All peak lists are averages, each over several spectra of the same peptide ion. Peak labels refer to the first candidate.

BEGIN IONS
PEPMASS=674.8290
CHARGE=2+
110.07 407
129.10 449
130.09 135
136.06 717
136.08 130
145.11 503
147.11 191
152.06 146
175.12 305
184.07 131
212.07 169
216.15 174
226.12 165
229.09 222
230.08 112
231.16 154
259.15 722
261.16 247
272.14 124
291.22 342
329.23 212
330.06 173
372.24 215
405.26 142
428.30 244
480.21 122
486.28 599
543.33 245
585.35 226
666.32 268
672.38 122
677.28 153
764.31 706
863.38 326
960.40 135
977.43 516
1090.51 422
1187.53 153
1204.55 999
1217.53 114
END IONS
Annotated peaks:
m/z 145.11: tag ion
m/z 175.12: y_1
m/z 229.09: int NN
m/z 231.16: a_1
m/z 259.15: b_1
m/z 272.14: y_2-NH3
m/z 372.24: b_2
m/z 486.28: b_3
m/z 585.35: b_4
m/z 666.32: p-NH3^2
m/z 672.38: b_5
m/z 677.28: y_5
m/z 764.31: y_6
m/z 863.38: y_7
m/z 960.40: y_8-NH3
m/z 977.43: y_8
m/z 1090.51: y_9
Best hit: (itraq4)-NLNVSC(cam)NNNR (firm, 99%)
Molecular formula: C49[13C]3H89N20[15N]O19S | Monoisotopic mass: 1347.6435 Da | Bond coverage: 6 of 9 | Protein's organism: Plasmodium falciparum | Residues whose order the peaks leave open: C6-N9

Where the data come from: Derived from Plasmodium falciparum. Fragmentation mode: HCD.